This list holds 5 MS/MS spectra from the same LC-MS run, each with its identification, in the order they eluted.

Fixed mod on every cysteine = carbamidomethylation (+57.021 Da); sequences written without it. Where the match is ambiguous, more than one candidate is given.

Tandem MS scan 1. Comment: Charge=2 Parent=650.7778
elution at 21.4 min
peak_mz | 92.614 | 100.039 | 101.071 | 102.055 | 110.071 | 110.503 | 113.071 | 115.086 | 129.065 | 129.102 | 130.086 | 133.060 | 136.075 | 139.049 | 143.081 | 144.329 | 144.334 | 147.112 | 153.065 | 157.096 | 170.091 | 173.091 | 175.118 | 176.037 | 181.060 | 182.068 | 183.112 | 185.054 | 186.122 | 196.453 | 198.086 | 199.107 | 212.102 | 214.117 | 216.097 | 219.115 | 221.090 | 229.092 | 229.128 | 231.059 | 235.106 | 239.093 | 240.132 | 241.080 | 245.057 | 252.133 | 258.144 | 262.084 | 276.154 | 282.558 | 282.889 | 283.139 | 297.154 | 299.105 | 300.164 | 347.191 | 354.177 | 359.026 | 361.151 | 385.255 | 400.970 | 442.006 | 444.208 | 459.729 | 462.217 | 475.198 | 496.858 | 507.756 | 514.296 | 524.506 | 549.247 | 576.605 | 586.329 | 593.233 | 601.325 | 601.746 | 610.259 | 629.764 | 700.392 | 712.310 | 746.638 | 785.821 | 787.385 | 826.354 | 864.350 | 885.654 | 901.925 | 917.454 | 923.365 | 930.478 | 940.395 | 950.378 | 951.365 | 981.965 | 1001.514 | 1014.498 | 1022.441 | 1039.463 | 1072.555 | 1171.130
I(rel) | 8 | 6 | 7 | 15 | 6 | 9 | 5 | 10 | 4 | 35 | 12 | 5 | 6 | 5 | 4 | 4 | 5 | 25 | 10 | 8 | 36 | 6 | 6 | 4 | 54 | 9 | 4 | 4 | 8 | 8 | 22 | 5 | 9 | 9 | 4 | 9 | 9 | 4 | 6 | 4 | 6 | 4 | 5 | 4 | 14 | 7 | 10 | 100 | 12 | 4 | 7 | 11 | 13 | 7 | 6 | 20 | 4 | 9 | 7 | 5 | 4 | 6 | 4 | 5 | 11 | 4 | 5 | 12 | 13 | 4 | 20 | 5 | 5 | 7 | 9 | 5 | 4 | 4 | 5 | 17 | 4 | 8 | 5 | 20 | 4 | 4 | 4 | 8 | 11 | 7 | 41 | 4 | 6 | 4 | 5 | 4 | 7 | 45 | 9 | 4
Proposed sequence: NM[Oxidation]VNNYSDAEK, confident, 99%
Mods: oxidation on M2
Molecular formula: C52H81N15O22S
Backbone bonds with an ion: 9 of 10
Protein: Epsin 2 (EPN2, A0A671YPJ9)
Protein positions: 12-22
Precursor neutral mass: 1299.541 Da
Peak annotations: 102.055 (immonium E) | 129.102 (y1-H2O+) | 130.086 (y1-NH3+) | 136.075 (immonium Y) | 147.112 (y1+) | 198.086 (b2-CH4SO+) | 245.057 (b2-NH3+) | 258.144 (y2-H2O+) | 262.084 (b2+) | 276.154 (y2+) | 297.154 (b3-CH4SO+) | 347.191 (y3+) | 361.151 (b3+) | 444.208 (y4-H2O+) | 462.217 (y4+) | 475.198 (b4+) | 549.247 (y5+) | 712.310 (y6+) | 826.354 (y7+) | 923.365 (y8-NH3+) | 940.395 (y8+) | 1022.441 (y9-NH3+) | 1039.463 (y9+)

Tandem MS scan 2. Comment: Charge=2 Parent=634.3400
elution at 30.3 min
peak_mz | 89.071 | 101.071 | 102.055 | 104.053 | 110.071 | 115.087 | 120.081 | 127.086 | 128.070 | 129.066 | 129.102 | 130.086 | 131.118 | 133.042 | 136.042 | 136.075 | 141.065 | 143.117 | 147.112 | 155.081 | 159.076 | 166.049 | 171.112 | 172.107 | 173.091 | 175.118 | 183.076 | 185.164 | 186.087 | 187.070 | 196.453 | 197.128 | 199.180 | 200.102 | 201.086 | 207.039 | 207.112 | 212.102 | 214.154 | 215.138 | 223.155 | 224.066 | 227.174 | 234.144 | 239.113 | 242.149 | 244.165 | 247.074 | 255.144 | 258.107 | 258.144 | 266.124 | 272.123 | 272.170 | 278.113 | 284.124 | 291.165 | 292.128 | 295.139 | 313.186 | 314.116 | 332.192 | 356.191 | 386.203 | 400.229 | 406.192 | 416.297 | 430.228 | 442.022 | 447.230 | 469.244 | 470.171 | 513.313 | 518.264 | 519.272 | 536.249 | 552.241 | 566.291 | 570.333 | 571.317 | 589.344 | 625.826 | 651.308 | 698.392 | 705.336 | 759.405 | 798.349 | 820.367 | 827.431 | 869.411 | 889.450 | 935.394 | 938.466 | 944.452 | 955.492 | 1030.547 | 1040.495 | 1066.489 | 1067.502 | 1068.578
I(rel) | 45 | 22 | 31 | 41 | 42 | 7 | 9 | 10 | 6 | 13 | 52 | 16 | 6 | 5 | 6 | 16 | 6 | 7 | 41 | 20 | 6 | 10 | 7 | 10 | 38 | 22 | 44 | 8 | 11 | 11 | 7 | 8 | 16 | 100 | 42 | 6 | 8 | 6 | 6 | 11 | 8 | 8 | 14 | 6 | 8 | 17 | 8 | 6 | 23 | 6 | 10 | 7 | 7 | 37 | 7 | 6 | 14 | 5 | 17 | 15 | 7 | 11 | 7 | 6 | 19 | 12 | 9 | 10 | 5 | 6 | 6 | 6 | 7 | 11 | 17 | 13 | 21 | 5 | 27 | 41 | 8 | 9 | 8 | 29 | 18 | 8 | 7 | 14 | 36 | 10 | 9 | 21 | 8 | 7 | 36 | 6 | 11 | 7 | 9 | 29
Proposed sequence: AQLQEQGIQPR, confident, 99%
Mods: none
Molecular formula: C53H90N18O18
Backbone bonds with an ion: 9 of 10
Protein: RNA binding motif protein 10 (RBM10, A0A671US86)
Protein positions: 78-88
Precursor neutral mass: 1266.665 Da
Peak annotations: 101.071 (immonium Q) | 102.055 (immonium E) | 172.107 (a2+) | 175.118 (y1+) | 183.076 (b2-NH3+) | 200.102 (b2+) | 255.144 (y2-NH3+) | 272.170 (y2+) | 313.186 (b3+) | 400.229 (y3+) | 469.244 (y8-H2O++) | 513.313 (y4+) | 570.333 (y5+) | 625.826 (prec-NH3++) | 698.392 (y6+) | 827.431 (y7+) | 938.466 (y8-NH3+) | 955.492 (y8+) | 1068.578 (y9+)

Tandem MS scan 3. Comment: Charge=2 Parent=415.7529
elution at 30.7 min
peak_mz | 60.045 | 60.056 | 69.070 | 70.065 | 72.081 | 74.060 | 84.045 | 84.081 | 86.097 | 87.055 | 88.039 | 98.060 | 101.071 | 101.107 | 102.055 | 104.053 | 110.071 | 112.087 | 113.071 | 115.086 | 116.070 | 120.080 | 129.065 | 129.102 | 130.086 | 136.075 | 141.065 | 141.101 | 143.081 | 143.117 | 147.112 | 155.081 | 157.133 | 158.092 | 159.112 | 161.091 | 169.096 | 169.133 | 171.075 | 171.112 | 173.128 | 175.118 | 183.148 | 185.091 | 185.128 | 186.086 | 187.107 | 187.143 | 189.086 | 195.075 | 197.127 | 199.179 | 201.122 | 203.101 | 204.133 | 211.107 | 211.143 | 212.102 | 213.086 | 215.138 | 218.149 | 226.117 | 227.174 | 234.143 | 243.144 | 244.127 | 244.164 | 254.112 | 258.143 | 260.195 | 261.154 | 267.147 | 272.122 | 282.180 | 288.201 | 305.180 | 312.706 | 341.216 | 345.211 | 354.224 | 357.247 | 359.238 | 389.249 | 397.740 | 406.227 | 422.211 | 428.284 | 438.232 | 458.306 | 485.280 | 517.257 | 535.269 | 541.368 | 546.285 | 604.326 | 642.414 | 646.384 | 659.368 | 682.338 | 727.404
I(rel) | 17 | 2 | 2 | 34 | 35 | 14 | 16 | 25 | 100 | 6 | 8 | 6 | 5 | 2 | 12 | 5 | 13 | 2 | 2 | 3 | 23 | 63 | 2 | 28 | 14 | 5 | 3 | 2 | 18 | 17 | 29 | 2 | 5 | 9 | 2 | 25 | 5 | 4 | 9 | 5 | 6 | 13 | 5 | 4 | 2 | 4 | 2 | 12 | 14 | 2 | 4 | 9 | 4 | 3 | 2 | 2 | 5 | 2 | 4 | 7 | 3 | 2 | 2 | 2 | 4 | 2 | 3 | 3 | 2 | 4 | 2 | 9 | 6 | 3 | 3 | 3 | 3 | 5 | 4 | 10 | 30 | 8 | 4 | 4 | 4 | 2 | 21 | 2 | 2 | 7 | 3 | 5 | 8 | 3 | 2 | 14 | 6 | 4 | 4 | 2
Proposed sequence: STTIAPLK, confident, 99%
Mods: none
Molecular formula: C37H67N9O12
Backbone bonds with an ion: 6 of 7
Protein: Envoplakin a (evpla, A0A671YGU6)
Protein positions: 381-388
Precursor neutral mass: 829.491 Da
Peak annotations: 60.045 (a1+) | 70.065 (immonium P) | 74.060 (immonium T) | 84.081 (immonium K-NH3) | 86.097 (immonium L/I) | 101.107 (immonium K) | 129.102 (y1-H2O+) | 130.086 (y1-NH3+) | 147.112 (y1+) | 161.091 (a2+) | 171.075 (b2-H2O+) | 189.086 (b2+) | 260.195 (y2+) | 272.122 (b3-H2O+) | 282.180 (internal IAP) | 312.706 (y6-H2O++) | 357.247 (y3+) | 428.284 (y4+) | 541.368 (y5+) | 642.414 (y6+)

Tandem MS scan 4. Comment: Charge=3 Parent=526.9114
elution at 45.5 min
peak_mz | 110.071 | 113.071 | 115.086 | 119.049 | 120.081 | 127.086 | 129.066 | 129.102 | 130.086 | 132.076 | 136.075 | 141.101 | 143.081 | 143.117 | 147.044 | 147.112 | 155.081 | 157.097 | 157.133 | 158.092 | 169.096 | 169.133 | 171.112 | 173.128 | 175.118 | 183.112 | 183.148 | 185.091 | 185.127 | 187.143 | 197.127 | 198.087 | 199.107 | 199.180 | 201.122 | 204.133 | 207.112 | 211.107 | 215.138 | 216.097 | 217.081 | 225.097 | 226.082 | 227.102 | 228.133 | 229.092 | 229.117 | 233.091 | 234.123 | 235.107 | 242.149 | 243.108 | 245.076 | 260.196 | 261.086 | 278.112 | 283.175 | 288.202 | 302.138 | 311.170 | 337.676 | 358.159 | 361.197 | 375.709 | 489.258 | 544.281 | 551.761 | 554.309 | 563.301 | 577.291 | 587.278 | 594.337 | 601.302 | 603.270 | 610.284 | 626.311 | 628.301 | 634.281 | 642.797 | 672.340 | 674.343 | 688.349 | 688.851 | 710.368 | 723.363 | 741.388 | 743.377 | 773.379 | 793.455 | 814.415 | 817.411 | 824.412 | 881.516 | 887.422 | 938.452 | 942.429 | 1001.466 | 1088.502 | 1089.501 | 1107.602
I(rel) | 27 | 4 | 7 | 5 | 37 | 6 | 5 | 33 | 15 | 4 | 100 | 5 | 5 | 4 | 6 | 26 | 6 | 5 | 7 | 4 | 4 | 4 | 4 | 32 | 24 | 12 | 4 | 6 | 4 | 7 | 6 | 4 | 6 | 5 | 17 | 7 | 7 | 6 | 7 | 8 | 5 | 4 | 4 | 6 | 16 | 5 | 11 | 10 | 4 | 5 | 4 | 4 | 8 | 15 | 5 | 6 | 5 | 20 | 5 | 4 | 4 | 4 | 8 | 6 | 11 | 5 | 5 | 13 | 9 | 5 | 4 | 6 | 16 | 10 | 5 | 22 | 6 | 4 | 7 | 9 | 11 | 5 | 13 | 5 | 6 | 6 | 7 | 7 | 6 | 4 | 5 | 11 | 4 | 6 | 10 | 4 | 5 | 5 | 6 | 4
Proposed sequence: YNQATNNFHQWR, confident, 99%
Mods: none
Molecular formula: C70H95N23O20
Backbone bonds with an ion: 10 of 11
Protein: Vasodilator-stimulated phosphoprotein (vaspb, A0A671V2Q8)
Protein positions: 72-83
Precursor neutral mass: 1577.712 Da
Peak annotations: 110.071 (immonium H) | 120.081 (immonium F) | 136.075 (immonium Y) | 158.092 (y1-NH3+) | 175.118 (y1+) | 261.086 (b2-NH3+) | 278.112 (b2+) | 361.197 (y2+) | 489.258 (y3+) | 551.761 (y8++) | 587.278 (y9++) | 626.311 (y4+) | 642.797 (y10-NH3++) | 773.379 (y5+) | 887.422 (y6+) | 1001.466 (y7+)

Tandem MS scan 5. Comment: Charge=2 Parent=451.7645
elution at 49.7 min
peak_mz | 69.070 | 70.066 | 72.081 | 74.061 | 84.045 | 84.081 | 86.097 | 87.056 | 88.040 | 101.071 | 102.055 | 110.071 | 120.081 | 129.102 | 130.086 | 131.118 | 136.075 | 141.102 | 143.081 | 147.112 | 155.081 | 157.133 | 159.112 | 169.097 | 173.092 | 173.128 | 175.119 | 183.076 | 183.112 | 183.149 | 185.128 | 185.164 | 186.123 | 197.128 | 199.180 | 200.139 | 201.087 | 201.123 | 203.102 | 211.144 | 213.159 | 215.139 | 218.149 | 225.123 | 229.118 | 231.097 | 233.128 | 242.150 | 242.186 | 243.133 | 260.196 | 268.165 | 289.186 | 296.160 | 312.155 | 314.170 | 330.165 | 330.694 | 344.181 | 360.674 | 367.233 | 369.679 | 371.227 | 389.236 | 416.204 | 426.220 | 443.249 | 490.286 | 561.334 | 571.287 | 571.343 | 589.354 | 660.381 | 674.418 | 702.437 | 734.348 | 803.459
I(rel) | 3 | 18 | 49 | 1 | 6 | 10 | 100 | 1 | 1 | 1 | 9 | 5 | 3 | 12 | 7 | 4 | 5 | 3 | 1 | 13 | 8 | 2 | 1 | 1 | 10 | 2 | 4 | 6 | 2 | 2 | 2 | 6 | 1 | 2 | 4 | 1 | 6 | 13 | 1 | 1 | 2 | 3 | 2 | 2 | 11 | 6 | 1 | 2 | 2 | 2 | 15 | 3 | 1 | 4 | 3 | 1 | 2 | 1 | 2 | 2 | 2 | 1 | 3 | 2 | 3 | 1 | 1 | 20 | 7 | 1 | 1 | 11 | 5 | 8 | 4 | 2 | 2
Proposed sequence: EALVTELK, confident, 99%
Mods: none
Molecular formula: C40H71N9O14
Backbone bonds with an ion: 6 of 7
Precursor neutral mass: 901.514 Da
Peak annotations: 72.081 (immonium V) | 74.061 (immonium T) | 84.045 (immonium E-H2O) | 84.081 (immonium K-NH3) | 86.097 (immonium L/I) | 102.055 (a1+) | 129.102 (y1-H2O+) | 130.086 (y1-NH3+) | 147.112 (y1+) | 157.133 (internal AL-CO) | 173.092 (a2+) | 173.128 (internal VT-CO) | 183.076 (b2-H2O+) | 183.112 (internal VT-H2O) | 185.128 (internal AL) | 185.164 (internal LV-CO) | 201.087 (b2+) | 201.123 (internal VT) | 203.102 (internal TE-CO) | 213.159 (internal LV) | 215.139 (internal EL-CO) | 225.123 (internal EL-H2O) | 231.097 (internal TE) | 242.186 (y2-H2O+) | 243.133 (internal EL) | 260.196 (y2+) | 296.160 (b3-H2O+) | 312.155 (internal VTE-H2O) | 314.170 (b3+) | 330.165 (internal VTE) | 344.181 (internal TEL) | 371.227 (y3-H2O+) | 389.236 (y3+) | 443.249 (prec-NH3++) | 490.286 (y4+) | 571.343 (y5-H2O+) | 589.354 (y5+) | 702.437 (y6+)

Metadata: Sample species: Sparus aurata. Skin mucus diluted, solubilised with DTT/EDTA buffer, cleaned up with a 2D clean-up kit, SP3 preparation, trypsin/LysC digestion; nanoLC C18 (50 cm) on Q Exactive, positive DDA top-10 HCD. Sample conditions: material: skin mucus; treatment: hypoxia. Proteins were cut into peptides with trypsin. Source instrument: Q Exactive.